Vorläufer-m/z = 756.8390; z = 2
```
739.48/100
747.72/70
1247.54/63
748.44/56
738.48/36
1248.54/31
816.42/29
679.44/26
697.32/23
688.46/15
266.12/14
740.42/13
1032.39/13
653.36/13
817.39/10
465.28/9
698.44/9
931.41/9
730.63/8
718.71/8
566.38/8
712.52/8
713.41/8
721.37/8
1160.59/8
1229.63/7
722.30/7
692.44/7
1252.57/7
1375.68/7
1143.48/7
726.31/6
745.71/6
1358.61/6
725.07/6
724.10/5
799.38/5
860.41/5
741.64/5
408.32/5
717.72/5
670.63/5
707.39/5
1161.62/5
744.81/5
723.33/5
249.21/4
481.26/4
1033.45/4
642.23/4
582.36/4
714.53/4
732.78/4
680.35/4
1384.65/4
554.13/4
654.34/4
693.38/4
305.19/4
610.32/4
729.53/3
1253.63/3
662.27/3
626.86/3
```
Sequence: HQSQTDYSTGFGGK (99%)
Modifications: none | Molecular formula: C64H93N19O24 | Calculated mass: 1511.6641 Da | Precursor mass error: -0.4 ppm | Share of listed intensity explained: 55% | Backbone bonds with an ion: 11 of 13 | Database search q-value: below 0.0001
Labelled peaks: 249.21 (b2-NH3), 266.12 (b2), 408.32 (y4), 465.28 (y5), 481.26 (b4), 566.38 (y6), 582.36 (b5), 653.36 (y7), 654.34 (y7 iso1), 679.44 (y13-H2O²⁺ or b6-H2O), 688.46 (y13²⁺), 697.32 (b6), 698.44 (b6 iso1), 747.72 (prec-H2O²⁺), 799.38 (y8-NH3), 816.42 (y8), 817.39 (y8 iso1), 860.41 (b7), 931.41 (y9), 1032.39 (y10), 1033.45 (y10 iso1), 1143.48 (y11-NH3), 1160.59 (y11), 1161.62 (y11 iso1), 1229.63 (y12-H2O), 1247.54 (y12), 1248.54 (y12 iso1), 1252.57 (b11), 1253.63 (b11 iso1), 1358.61 (y13-NH3), 1375.68 (y13)

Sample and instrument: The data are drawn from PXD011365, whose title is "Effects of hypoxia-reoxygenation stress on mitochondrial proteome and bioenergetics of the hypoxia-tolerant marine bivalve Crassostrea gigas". Species sampled: Magallana gigas. Recorded for this sample: material: gill mitochondria; extract: phosphoprotein-enriched mitochondrial proteins. Enzymatic digestion was performed using trypsin. Fragments were measured at unit resolution, so match them within 0.5 m/z.